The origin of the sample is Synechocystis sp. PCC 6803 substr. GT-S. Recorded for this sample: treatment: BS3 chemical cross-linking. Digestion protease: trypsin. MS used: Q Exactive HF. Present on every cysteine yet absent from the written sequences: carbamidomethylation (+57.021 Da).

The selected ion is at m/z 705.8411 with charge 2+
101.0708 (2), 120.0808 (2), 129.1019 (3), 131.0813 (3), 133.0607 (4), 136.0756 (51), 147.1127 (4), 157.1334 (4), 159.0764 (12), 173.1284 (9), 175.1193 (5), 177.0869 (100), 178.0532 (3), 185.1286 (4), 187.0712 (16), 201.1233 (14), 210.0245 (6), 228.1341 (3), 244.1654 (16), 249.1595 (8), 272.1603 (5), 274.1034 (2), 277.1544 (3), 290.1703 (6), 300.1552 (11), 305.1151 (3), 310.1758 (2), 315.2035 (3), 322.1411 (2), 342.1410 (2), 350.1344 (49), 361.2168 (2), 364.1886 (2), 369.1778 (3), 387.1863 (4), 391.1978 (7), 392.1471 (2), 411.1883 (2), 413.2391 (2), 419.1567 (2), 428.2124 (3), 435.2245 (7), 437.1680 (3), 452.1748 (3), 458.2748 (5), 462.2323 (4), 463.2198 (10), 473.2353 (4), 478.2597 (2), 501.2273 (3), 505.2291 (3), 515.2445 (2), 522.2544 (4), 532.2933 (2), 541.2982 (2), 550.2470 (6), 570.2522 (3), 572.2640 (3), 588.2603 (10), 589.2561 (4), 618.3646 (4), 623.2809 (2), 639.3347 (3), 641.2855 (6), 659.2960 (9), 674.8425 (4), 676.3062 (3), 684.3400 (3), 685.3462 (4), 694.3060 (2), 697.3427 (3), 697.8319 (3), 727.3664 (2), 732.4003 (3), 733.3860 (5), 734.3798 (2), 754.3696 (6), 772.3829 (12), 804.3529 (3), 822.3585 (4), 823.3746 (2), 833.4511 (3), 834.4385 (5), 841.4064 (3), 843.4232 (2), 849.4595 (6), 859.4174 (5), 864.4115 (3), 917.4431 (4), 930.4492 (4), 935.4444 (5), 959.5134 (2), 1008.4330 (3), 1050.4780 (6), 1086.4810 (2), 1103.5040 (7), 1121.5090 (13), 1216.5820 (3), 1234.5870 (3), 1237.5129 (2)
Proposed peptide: GEYLSGSQLDALSA, probability 99%
Mods: none | Calculated mass: 1409.6674 Da | Error: +0.1 ppm | Share of listed intensity explained: 62% | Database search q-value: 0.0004 | Species: Synechocystis sp. | Measured neutral mass: 1409.668 Da | Order not shown by the fragments: G1-E2, G6-S7, S13-A14
Identified fragments: 177.0869 -> y2, 136.0756 -> Imm-Y, 350.1344 -> b3, 187.0712 -> b2, 201.1233 -> internal LS, 1121.5090 -> b11, 159.0764 -> a2, 300.1552 -> internal LDA, 463.2198 -> b4, 173.1284 -> internal LS-28, 249.1595 -> internal YL-28, 435.2245 -> a4, 1103.5040 -> b11-18, 290.1703 -> y3, 550.2470 -> b5, 1050.4780 -> b10, 272.1603 -> y3-18, 935.4444 -> b9, 822.3585 -> b8, 917.4431 -> b9-18, 185.1286 -> internal AL, 589.2561 -> b6-18, 387.1863 -> internal DALS, 930.4492 -> y10-18, 157.1334 -> internal AL-28, 522.2544 -> a5, 277.1544 -> internal YL, 428.2124 -> internal QLDA, 1216.5820 -> b12-18, 804.3529 -> b8-18, 1234.5870 -> b12, 694.3060 -> b7, 364.1886 -> internal YLS, 322.1411 -> a3, 101.0708 -> Imm-Q, 413.2391 -> internal LDAL, 843.4232 -> y9-18